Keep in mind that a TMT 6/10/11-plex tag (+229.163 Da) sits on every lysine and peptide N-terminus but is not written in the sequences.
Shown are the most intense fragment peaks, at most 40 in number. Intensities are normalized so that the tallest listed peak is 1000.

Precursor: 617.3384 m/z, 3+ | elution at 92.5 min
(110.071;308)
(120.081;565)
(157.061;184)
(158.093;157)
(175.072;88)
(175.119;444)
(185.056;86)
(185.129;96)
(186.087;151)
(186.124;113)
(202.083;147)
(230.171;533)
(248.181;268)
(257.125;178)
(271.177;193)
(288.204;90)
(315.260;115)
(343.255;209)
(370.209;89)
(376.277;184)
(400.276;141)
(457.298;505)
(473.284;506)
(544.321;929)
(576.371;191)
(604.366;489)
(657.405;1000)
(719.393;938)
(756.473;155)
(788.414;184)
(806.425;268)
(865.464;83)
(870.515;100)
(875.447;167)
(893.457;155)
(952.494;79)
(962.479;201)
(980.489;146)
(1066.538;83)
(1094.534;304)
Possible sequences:
1. LGGFDSSSNVLAGQLR 99%
Backbone bonds with an ion: 14 of 15 | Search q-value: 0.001 | Protein match: Nicotinate phosphoribosyltransferase (NAPRT, Q6XQN6) | Position in protein: 188-203 | Taxon: Homo sapiens | Specificity: one end was not made by the enzyme | Order not fixed by the main ion series: G13-Q14
Explained peaks:
mz,ion
657.405,y6
719.393,b5
544.321,y5
120.081,imm. F
230.171,intact tag
473.284,y4
457.298,b3
604.366,b4
175.119,y1
1094.534,b9
806.425,b6
343.255,b1
962.479,b8-H2O
271.177,y2-NH3
576.371,a4
788.414,b6-H2O
157.061,SS-H2O internal
257.125,AGQ internal
875.447,b7-H2O
158.093,y1-NH3
893.457,b7
756.473,y7
186.087,GQ internal
202.083,SN internal
980.489,b8
400.276,b2
315.260,a1
870.515,y8
185.129,LA internal
288.204,y2
370.209,LAGQ internal
175.072,SS internal
1066.538,a9
865.464,a7
952.494,a8

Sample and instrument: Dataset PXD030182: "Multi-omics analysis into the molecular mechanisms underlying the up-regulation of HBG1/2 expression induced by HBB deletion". The sample material stems from Homo sapiens. Sample conditions: strain: HUDEP2; material: cells; mixed conditions: wild type and HBB knockout. The proteins were cleaved with trypsin. MS instrument: LTQ Orbitrap | fragmentation: HCD.